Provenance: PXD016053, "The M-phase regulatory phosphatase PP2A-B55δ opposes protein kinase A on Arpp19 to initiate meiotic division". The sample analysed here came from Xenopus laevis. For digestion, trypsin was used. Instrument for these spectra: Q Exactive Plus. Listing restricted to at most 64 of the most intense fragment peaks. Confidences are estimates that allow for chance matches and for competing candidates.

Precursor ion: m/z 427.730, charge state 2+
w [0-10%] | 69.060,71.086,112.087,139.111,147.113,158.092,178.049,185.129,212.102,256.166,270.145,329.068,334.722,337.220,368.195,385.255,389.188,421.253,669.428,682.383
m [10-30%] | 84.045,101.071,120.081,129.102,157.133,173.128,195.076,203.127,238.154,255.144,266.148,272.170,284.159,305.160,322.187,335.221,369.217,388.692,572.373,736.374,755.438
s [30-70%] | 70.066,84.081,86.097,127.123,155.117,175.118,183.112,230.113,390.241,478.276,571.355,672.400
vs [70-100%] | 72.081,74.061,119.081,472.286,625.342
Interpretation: TQFGVFR - 99%
Monoisotopic mass: 853.4446 Da | Intensity explained: 36% | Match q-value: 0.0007 | Neutral mass: 853.445 Da
Explained peaks:
imm. V 72.081
a1 74.061
imm. Q-NH3 84.045
imm. Q 101.071
imm. R-NH3 112.087
imm. F 120.081
y1-NH3 158.092
y1 175.118
b2-H2O 212.102
b2 230.113
y2-NH3 305.160
y2 322.187
y3 421.253
y4 478.276
y5 625.342
y6-NH3 736.374